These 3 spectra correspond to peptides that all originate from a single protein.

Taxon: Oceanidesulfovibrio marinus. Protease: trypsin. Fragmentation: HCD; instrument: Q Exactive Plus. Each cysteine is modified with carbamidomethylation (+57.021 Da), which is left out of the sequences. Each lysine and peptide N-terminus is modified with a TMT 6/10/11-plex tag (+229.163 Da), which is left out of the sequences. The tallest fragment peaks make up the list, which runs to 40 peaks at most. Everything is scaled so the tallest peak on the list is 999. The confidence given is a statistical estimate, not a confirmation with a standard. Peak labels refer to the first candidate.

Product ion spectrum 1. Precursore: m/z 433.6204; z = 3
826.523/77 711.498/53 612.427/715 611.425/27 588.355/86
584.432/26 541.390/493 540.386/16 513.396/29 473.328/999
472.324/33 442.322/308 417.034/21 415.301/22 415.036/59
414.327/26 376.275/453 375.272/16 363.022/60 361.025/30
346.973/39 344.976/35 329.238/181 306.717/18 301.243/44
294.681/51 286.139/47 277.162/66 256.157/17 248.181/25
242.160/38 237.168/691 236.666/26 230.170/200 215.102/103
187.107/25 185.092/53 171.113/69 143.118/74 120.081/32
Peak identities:
376.275 y1
473.328 y2
237.168 y2 2+
588.355 y3
294.681 y3 2+
329.238 b1
442.322 b2
541.390 b3
612.427 b4
711.498 b5
826.523 b6
301.243 a1
414.327 a2
513.396 a3
584.432 a4
143.118 int(VA-CO)
171.113 int(VA)
187.107 int(VD-CO)
215.102 int(VD)
286.139 int(AVD)
230.170 cleaved tag
Peptide call: VIVAVDPK (0.99)

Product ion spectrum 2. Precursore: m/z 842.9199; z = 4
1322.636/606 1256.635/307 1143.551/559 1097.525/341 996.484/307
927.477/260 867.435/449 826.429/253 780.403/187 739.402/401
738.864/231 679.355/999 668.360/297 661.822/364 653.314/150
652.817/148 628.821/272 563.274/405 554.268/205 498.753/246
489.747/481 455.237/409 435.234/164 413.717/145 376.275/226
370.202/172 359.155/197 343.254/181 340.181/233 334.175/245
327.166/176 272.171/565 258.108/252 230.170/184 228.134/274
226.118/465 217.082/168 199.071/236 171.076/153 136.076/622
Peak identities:
272.171 y2
435.234 y3
679.355 y5
340.181 y5 2+
780.403 y6
867.435 y7
996.484 y8
1097.525 y9
1322.636 y11
661.822 y11 2+
668.360 b3
739.402 b4
826.429 b5
927.477 b6
1143.551 b8
1256.635 b9
652.817 y11-H2O 2+
653.314 y11-NH3 2+
199.071 int(SE-H2O)
217.082 int(SE)
226.118 int(PQ)
228.134 int(VQ)
258.108 int(QE)
327.166 int(TPQ)
334.175 int(LYG)
359.155 int(QET)
136.076 immonium Y
230.170 cleaved tag
Peptide call: FYQASTSELYGLVQETPQTESTPFYPR (0.99)

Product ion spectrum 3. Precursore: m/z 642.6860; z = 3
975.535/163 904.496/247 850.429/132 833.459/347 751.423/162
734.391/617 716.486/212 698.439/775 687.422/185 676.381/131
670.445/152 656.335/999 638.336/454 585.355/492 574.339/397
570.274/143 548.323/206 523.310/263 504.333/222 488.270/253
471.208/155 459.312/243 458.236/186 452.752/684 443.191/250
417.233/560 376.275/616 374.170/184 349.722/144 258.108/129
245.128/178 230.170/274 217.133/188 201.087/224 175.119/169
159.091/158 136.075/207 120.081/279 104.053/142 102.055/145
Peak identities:
376.275 y1
523.310 y2
638.336 y3
751.423 y4
734.391 b4
833.459 b5
904.496 b6
975.535 b7
459.312 y2-CH4SO
574.339 y3-CH4SO
687.422 y4-CH4SO
488.270 b2-H2O
102.055 immonium E
104.053 immonium M
120.081 immonium F
230.170 cleaved tag
Peptide call: EFVEVAAAELDM[Oxidation]K (0.90)

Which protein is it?
GDP-mannose 4,6-dehydratase (gmd, A0A6P1ZKI0).

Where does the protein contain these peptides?
FYQASTSELYGLVQETPQTESTPFYPR (128-154), EFVEVAAAELDMK (261-273), VIVAVDPK (293-300).

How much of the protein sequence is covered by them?
The coverage comes to 48 of 362 residues, or 13%.